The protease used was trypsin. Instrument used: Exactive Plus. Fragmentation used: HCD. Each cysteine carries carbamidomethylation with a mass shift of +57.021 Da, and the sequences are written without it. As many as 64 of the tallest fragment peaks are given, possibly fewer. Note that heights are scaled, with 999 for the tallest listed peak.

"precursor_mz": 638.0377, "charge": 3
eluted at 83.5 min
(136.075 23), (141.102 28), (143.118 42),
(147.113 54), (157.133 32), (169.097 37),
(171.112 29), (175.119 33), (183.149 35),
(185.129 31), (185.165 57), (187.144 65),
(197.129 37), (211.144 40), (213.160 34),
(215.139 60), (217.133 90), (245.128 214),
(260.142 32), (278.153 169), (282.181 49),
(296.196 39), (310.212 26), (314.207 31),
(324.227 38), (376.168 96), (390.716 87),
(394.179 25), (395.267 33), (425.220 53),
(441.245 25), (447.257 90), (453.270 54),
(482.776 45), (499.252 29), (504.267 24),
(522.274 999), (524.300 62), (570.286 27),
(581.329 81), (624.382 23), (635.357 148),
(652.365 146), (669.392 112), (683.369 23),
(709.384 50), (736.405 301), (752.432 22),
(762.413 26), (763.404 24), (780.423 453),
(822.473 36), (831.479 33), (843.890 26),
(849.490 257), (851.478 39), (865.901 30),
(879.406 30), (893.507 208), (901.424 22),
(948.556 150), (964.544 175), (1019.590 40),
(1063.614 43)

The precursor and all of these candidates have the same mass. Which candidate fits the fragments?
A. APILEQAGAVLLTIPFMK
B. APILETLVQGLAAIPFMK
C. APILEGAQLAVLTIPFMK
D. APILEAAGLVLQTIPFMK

Choose C, APILEGAQLAVLTIPFMK. Number of matched b and y ions: 15 for A, 9 for B, 18 for C and 10 for D.

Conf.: very strong, 98%
Annotated peaks: y4 at 522.274, b8 at 780.423, y6 at 736.405, y7 at 849.490, int(PF) at 245.128, b9 at 893.507, b10 at 964.544, y2 at 278.153, y8 at 948.556, y5 at 635.357, b7 at 652.365, int(PFM) at 376.168, int(PF-CO) at 217.133, b6 at 581.329, int(LT-CO) at 187.144, int(LT) at 215.139, int(VL-CO) at 185.165, int(PILE) at 453.270, y1 at 147.113, y3 at 425.220, b3 at 282.181, b11 at 1063.614, int(AV-CO) at 143.118, int(PI) at 211.144, y9 at 1019.590, int(VLT-H2O) at 296.196, int(PIL) at 324.227, int(LT-H2O) at 197.129, b2 at 169.097, int(PI-CO) at 183.149, int(VL) at 213.160, b4 at 395.267, y7-H2O at 831.479, int(LA-CO) at 157.133, y2-H2O at 260.142, int(VLT) at 314.207, int(LA) at 185.129, int(AV) at 171.112, a2 at 141.102, b8-H2O at 762.413, y4-H2O at 504.267, b8-NH3 at 763.404, a8 at 752.432